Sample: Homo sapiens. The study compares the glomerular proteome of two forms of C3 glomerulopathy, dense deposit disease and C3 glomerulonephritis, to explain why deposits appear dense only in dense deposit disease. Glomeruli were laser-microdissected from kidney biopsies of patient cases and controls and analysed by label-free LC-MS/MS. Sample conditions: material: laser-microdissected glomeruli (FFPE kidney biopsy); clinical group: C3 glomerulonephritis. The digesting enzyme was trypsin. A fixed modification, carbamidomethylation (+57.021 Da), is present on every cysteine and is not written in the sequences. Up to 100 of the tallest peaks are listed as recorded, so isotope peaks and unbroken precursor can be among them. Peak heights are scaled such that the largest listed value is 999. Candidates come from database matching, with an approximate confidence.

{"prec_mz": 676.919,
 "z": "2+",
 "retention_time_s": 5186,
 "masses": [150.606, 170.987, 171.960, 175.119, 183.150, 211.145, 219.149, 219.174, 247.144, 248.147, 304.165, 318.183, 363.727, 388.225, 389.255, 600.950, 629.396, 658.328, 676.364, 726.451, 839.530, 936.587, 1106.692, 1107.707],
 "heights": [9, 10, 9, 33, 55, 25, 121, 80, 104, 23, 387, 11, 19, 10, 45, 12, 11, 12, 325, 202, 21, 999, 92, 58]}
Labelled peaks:
175.12	y1
629.40	y5
726.45	y6
363.73	y6++
839.53	y7
936.59	y8
1106.69	y10
247.14	b2
304.17	b3
219.15	a2
183.15	internal LP-CO
211.15	internal LP
318.18	internal FGL
248.15	b2 13C
Call: VFGLPLPLLVER
Reliability: 0.98
Modifications: none
Chemical formula: C66H109N15O15
Calculated mass: 1351.8228 Da
Explained intensity: 79%
Protein: Rho GTPase-activating protein SYDE1 (SYDE1, Q6ZW31)
Protein positions: 395-406
Protein's organism: Homo sapiens
Neutral mass: 1351.823 Da
Residues whose order the peaks leave open: V1-F2, L8-E11